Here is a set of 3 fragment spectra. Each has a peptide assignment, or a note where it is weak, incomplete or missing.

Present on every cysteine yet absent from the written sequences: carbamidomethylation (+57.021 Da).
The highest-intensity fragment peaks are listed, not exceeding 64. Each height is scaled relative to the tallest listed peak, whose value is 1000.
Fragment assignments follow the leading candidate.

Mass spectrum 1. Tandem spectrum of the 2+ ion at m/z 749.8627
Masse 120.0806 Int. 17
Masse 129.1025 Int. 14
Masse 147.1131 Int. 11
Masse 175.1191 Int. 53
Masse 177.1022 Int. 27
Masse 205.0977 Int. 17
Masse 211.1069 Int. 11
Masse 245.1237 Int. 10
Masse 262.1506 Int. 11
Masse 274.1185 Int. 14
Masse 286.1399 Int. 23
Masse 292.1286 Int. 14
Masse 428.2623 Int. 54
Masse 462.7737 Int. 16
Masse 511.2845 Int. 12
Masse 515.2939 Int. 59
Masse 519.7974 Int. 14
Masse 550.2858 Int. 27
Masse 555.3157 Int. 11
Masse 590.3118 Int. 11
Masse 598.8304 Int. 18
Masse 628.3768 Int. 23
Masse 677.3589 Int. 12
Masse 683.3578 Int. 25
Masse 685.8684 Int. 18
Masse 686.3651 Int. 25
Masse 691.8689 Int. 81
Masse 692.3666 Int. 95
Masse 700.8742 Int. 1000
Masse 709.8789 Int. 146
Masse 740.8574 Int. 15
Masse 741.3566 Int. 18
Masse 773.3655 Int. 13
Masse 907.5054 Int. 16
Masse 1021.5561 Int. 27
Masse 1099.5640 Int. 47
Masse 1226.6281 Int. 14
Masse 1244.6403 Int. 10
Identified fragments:
175.1191 → y1
262.1506 → y2
515.2939 → y5
628.3768 → y6
428.2623 → y8(2+)
205.0977 → b2
292.1286 → b3
245.1237 → y2-17
462.7737 → y9-98(2+)
519.7974 → y10-98(2+)
555.3157 → y11-98(2+)
598.8304 → y12-98(2+)
274.1185 → b3-18
773.3655 → b8-98
1226.6281 → b13-98
177.1022 → a2
700.8742 → precursor-98(2+)
740.8574 → precursor-18(2+)
741.3566 → precursor-17(2+)
120.0806 → F immonium
Putative peptide: GFSANS[Phospho]ARLPGVSR, 0.99
Neutral mass: 1497.711 Da

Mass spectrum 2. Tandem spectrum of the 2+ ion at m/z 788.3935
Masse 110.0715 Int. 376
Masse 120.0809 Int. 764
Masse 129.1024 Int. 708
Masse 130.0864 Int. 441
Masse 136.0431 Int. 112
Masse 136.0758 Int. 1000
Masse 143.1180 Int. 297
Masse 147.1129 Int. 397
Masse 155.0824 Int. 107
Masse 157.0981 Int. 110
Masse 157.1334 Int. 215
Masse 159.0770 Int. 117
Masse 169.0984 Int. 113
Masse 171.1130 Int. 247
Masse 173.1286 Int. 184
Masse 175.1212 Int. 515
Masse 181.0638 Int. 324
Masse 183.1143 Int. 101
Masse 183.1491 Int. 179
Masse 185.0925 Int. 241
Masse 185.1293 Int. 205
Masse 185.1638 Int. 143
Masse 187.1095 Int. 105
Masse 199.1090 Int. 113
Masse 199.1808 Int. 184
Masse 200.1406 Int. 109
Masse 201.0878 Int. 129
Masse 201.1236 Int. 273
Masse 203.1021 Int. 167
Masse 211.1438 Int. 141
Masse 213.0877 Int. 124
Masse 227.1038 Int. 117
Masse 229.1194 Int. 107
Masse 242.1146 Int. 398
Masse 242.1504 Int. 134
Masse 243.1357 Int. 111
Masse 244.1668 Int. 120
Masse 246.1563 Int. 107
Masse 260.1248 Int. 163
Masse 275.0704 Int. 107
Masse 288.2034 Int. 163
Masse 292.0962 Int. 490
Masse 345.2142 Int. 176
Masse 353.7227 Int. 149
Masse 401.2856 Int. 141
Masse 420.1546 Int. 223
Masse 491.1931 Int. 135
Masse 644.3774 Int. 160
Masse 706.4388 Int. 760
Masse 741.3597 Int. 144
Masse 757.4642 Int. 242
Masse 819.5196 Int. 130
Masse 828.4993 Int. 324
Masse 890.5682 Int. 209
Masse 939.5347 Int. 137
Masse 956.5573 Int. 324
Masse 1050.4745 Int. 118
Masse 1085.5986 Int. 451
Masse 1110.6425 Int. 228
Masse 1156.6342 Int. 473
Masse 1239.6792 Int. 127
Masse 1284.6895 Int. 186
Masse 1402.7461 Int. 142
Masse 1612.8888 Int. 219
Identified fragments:
175.1212 → y1
288.2034 → y2
401.2856 → y3
644.3774 → y5
757.4642 → y6
828.4993 → y7
956.5573 → y8
1085.5986 → y9
1156.6342 → y10
1284.6895 → y11
292.0962 → b2
420.1546 → b3
491.1931 → b4
939.5347 → y8-17
275.0704 → b2-17
136.0431 → a1
Putative peptide: M[Dioxidation]QQAEQALQDILR, 0.85
Neutral mass: 1574.772 Da

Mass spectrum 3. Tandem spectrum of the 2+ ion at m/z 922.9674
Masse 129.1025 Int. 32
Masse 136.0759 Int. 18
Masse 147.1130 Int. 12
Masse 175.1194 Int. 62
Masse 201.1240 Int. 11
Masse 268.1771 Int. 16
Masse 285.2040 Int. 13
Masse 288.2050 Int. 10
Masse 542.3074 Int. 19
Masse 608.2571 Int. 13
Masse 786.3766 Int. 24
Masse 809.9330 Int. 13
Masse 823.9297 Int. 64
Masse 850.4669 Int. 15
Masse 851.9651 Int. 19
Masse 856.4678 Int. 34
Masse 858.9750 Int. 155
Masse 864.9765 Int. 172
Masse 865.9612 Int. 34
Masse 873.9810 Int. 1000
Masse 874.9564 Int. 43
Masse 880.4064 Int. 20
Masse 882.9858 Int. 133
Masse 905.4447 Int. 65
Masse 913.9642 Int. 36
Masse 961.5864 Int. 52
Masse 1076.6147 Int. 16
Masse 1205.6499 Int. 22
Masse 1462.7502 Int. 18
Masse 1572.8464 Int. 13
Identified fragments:
175.1194 → y1
288.2050 → y2
961.5864 → y8
1076.6147 → y9
1205.6499 → y10
285.2040 → b2
1462.7502 → y13-98
809.9330 → y14-98(2+)
268.1771 → b2-17
542.3074 → b5-98
786.3766 → b7-98
1572.8464 → b14-98
873.9810 → precursor-98(2+)
913.9642 → precursor-18(2+)
136.0759 → Y immonium
Putative peptide: KRTSS[Phospho]EDNLYLAVLR, 0.35; KRT[Phospho]SSEDNLYLAVLR, 0.35; KRTS[Phospho]SEDNLYLAVLR, 0.30
Neutral mass: 1843.920 Da

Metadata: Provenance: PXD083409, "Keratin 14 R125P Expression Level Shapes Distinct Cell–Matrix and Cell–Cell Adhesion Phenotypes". Sample source (organism): Homo sapiens. The study asks how the expression level of the dominant keratin 14 R125P mutation, which causes epidermolysis bullosa simplex, reshapes the adhesome and matrisome. Integrin adhesion complexes were isolated from isogenic human keratinocyte lines expressing defined ratios of wild-type and mutant K14 and quantified by label-free spectral-count proteomics. The proteins had been digested by trypsin. Acquisition instrument: Q Exactive HF.